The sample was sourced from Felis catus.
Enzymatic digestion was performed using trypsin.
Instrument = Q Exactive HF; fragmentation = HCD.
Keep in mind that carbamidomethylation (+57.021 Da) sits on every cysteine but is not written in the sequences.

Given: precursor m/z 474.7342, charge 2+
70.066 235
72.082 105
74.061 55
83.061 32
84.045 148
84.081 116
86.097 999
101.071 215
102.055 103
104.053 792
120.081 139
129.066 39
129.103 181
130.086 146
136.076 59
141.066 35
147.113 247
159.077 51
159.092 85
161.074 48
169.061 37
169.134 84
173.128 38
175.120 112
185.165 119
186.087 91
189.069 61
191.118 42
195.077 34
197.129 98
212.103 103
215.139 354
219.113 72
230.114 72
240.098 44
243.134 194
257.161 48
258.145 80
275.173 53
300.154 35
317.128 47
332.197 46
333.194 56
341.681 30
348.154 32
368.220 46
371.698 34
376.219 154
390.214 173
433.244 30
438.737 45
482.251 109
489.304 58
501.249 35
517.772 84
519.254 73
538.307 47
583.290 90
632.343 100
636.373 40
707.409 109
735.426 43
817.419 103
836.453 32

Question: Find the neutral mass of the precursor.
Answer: Take the m/z, subtract 1.00728, multiply what remains by 2, and you get 947.454 Da.

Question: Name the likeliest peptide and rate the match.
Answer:
- MGQLEGWK: high, 99%

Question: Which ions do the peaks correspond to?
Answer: 147.113 is y1; 333.194 is y2; 390.214 is y3; 519.254 is y4; 632.343 is y5; 817.419 is y7; 189.069 is b2; 317.128 is b3; 129.103 is y1-18; 130.086 is y1-17; 501.249 is y4-18; 371.698 is y6-18^2; 161.074 is a2; 186.087 is internal GQ; 300.154 is internal LEG; 84.045 is E-18 immonium; 84.081 is K-17 immonium; 86.097 is L/I immonium; 101.071 is Q immonium; 102.055 is E immonium; 104.053 is M immonium; 159.092 is W immonium
Likely interfering peptide: LEAFLTQK [z=2] - 243.134 is b2; 275.173 is y2; 376.219 is y3; 489.304 is y4; 636.373 is y5; 707.409 is y6; 836.453 is y7